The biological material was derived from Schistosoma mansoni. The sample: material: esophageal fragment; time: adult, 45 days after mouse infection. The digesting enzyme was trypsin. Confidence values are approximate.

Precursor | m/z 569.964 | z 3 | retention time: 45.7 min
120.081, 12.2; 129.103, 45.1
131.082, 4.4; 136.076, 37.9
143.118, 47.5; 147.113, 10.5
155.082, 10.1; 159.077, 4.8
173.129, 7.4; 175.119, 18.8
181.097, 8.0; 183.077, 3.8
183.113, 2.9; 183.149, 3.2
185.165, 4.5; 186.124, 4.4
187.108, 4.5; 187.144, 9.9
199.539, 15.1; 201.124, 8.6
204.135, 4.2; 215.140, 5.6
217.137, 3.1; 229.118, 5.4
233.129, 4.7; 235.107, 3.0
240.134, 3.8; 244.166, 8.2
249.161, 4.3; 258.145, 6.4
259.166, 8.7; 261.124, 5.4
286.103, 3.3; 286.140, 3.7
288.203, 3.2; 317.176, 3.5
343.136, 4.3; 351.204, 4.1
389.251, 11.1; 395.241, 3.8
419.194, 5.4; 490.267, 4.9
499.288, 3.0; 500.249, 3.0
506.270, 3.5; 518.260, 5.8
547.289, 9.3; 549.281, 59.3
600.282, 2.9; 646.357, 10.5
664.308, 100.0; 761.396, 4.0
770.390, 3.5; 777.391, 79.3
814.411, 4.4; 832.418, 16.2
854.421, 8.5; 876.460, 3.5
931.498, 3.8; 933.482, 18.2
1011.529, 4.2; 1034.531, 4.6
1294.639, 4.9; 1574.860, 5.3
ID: (+57.02)-LDKPYTGVIDC(+57.02)TLR (0.70)
Measured neutral mass: 1706.870 Da
Labelled peaks: 131.082: int(TG-CO), 136.076: Y immonium, 143.118: a1, 159.077: int(TG), 175.119: y1, 186.124: y3-H2O++, 187.144: int(TL-CO), 201.124: int(ID-CO), 215.140: int(TL), 229.118: int(ID), 233.129: int(PY-CO), 258.145: a2, 261.124: int(PY), 286.140: b2, 288.203: y2, 389.251: y3, 419.194: int(PYTG), 490.267: int(KPYT), 518.260: int(PYTGV), 549.281: y4, 664.308: y5, 777.391: y6, 814.411: b7-H2O, 832.418: b7, 876.460: y7, 933.482: y8, 1034.531: y9, 1294.639: y11